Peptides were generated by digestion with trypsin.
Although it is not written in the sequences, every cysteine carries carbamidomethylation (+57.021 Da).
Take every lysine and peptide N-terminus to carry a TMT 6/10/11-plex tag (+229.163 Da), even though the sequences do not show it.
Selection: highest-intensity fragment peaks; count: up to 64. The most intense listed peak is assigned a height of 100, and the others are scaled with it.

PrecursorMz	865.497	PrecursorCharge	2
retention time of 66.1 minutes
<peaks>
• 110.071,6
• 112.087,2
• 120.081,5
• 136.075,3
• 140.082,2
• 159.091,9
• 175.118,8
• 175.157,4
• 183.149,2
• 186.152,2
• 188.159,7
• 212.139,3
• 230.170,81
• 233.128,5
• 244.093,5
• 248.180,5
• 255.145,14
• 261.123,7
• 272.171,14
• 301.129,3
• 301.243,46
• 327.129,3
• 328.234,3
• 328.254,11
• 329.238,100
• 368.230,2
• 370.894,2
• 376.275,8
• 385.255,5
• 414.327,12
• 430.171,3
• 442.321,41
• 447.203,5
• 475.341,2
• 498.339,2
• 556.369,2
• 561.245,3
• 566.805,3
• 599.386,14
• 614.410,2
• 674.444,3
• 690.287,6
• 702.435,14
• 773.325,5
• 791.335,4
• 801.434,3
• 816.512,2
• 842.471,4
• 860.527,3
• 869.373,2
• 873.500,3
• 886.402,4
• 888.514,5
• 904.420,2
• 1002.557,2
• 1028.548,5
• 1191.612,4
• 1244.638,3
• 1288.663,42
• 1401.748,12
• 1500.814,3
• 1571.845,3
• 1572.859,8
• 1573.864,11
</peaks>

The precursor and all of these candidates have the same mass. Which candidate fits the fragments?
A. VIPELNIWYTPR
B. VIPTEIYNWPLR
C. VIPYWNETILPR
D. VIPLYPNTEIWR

The answer is C. Matched ions (b and y): 7 for A, 7 for B, 15 for C and 6 for D.

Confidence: firm
Interpreted peaks:
| m/z | ion |
|---|---|
| 175.118 | y1 |
| 272.171 | y2 |
| 385.255 | y3 |
| 498.339 | y4 |
| 599.386 | y5 |
| 842.471 | y7 |
| 1028.548 | y8 |
| 1191.612 | y9 |
| 1288.663 | y10 |
| 1401.748 | y11 |
| 329.238 | b1 |
| 442.321 | b2 |
| 702.435 | b4 |
| 888.514 | b5 |
| 1002.557 | b6 |
| 255.145 | y2-NH3 |
| 368.230 | y3-NH3 |
| 301.243 | a1 |
| 414.327 | a2 |
| 674.444 | a4 |
| 233.128 | int. PY-CO |
| 244.093 | int. NE |
| 261.123 | int. PY |
| 301.129 | int. WN |
| 430.171 | int. WNE |
| 447.203 | int. PYW |
| 561.245 | int. PYWN |
| 690.287 | int. PYWNE |
| 791.335 | int. PYWNET |
| 112.087 | imm(R-NH3) |
| 136.075 | imm(Y) |
| 159.091 | imm(W) |
| 230.170 | tag ion |